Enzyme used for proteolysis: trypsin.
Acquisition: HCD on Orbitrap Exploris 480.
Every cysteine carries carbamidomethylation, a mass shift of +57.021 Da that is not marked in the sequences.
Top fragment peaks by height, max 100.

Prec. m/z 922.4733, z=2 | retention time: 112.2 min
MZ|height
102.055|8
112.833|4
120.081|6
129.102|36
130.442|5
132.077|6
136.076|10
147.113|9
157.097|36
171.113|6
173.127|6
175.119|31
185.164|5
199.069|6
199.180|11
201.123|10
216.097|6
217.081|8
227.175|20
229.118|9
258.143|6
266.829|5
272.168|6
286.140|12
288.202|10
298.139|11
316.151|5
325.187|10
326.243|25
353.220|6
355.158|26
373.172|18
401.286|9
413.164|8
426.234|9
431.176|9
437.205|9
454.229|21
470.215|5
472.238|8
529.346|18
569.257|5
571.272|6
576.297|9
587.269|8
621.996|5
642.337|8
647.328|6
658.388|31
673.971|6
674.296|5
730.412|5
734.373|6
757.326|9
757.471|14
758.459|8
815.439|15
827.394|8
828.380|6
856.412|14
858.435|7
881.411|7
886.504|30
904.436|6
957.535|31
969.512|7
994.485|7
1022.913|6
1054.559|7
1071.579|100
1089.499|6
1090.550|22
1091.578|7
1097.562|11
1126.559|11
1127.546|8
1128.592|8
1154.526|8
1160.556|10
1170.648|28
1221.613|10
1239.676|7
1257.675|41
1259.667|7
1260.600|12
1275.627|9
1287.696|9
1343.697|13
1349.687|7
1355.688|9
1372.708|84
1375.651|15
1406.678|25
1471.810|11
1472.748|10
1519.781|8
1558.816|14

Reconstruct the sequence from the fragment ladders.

At charge 2+, a precursor m/z of 922.4733 gives a neutral mass of 1842.932 Da.

Take water plus a proton (19.018) as the start and read the y series from the C-terminus:
y1 175.119: +156.101 = R
y2 288.202: +113.083 = L/I
y3 401.286: +113.084 = L/I
y4 529.346: +128.060 = Q
y5 658.388: +129.042 = E
y7 886.504: +228.116 = a gap (could be D + L/I, or E + V, in either order)
y8 957.535: +71.031 = A
y9 1071.579: +114.044 = N
y10 1170.648: +99.069 = V
y11 1257.675: +87.027 = S
y12 1372.708: +115.033 = D
y14 1558.816: +186.108 = a gap (could be S + V, in either order)
End of the y ladder to MH+: 285.12 = an unresolved gap

We read the b series from the N-terminus, starting from a proton (1.007):
b? 157.097: +156.090 = a gap (could be R, or G + V, in either order)
b? 286.140: +129.043 = E
b? 373.172: +87.032 = S
b? 472.238: +99.066 = V
b? 587.269: +115.031 = D
b? 674.296: +87.027 = S

The steps fix (156.090 Da)ESVDSVNA(228.116 Da)EQLLR, where a mass stands for residues that they leave open. Any L could be I.

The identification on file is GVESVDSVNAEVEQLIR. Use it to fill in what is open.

156.090 = GV (calculated 156.090)
228.116 = EV (calculated 228.111)
Whole peptide: calculated 1842.932 Da, measured 1842.932.

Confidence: near certain
Fragment ions:
immonium E	102.055
a2+	129.102
b2+	157.097
y1+	175.119
int(ES-H2O)	199.069
int(LI-CO)	199.180
int(VE-CO)	201.123
int(ES)	217.081
int(LI)	227.175
int(VE)	229.118
a3+	258.143
b3+	286.140
y2+	288.202
int(VES-H2O)	298.139
int(VES)	316.151
b4-H2O+	355.158
b4+	373.172
y3+	401.286
int(ESVD)	431.176
b5-H2O+	454.229
b5+	472.238
y4+	529.346
b6-H2O+	569.257
b6+	587.269
y5+	658.388
b7+	674.296
y7+	886.504
y8+	957.535
y9-NH3+	1054.559
y9+	1071.579
y10+	1170.648
y11-H2O+	1239.676
y11+	1257.675
y12-NH3+	1355.688
y12+	1372.708
y14+	1558.816